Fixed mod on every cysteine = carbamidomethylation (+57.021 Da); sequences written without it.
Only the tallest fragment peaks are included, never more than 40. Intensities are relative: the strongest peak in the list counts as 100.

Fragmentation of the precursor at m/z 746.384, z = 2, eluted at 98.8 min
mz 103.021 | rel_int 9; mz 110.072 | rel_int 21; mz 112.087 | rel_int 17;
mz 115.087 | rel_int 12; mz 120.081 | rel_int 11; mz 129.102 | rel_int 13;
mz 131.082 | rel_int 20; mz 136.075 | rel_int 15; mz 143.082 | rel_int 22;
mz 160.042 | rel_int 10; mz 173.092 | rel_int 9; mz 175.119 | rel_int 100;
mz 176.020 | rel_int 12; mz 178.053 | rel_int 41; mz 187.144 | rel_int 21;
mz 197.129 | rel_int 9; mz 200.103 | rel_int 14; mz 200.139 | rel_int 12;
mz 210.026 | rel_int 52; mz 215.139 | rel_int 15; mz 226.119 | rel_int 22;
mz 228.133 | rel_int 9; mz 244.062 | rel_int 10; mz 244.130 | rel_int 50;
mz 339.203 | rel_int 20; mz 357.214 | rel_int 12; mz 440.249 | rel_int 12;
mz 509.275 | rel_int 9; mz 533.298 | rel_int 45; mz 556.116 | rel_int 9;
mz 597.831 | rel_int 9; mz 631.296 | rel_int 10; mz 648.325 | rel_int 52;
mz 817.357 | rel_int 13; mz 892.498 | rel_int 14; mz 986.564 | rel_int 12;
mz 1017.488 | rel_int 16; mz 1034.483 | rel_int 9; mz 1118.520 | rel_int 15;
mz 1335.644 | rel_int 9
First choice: AATLTSLADDAMRR
Est. probability: 90%
Mods: none
Molecular formula: C60H106N20O22S
Share of listed intensity explained: 60%
Backbone bonds with an ion: 6 of 13
Species: Leishmania tarentolae
Order not shown by the fragments: T5-D9, A11-R13
Marked peaks: 175.119 y1+; 648.325 y5+; 244.130 b3+; 533.298 y4+; 143.082 b2+; 226.119 b3-H2O+; 187.144 int TL-CO; 339.203 b4-H2O+; 112.087 imm. R-NH3; 1017.488 y9-NH3+; 1118.520 y10-NH3+; 215.139 int TL; 817.357 y7-NH3+; 357.214 b4+; 440.249 b5-H2O+; 115.087 a2+; 631.296 y5-NH3+; 173.092 int AT; 197.129 int TL-H2O

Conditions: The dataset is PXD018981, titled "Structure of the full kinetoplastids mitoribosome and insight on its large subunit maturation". The study's record names Leishmania tarentolae and Trypanosoma cruzi cruzi. Digest: trypsin. The fragmentation method was HCD, and the measurements were made on Q Exactive.